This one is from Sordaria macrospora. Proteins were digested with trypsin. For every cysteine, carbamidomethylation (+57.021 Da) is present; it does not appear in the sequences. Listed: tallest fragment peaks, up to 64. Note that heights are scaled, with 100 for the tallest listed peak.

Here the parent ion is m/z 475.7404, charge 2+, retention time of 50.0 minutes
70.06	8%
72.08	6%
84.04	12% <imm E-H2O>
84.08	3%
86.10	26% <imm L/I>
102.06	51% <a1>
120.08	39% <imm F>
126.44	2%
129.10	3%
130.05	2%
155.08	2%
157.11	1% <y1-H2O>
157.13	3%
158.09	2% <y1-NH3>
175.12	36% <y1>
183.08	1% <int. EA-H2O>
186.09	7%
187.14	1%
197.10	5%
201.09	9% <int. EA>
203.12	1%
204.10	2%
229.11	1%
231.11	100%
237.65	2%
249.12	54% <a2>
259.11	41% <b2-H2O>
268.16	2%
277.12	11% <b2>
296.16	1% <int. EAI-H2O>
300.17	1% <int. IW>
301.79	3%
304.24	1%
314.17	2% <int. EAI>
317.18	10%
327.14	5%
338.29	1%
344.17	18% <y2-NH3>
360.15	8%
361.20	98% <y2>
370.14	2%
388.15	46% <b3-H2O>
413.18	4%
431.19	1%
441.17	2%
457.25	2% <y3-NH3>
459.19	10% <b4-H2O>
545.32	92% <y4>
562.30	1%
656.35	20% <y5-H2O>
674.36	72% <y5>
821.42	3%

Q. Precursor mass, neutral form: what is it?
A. Using (m/z − 1.00728) × 2, the mass is 949.466 Da.

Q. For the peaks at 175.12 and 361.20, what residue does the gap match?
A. Taking the difference yields 186.08, in agreement with tryptophan (W), residue mass 186.08.

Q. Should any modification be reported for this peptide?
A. No, none.

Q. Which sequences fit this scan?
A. EFEAIWR, probability 99%

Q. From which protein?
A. NAD-specific glutamate dehydrogenase (SMACR_01896, A0A8S8ZTD9), residues 978 to 984.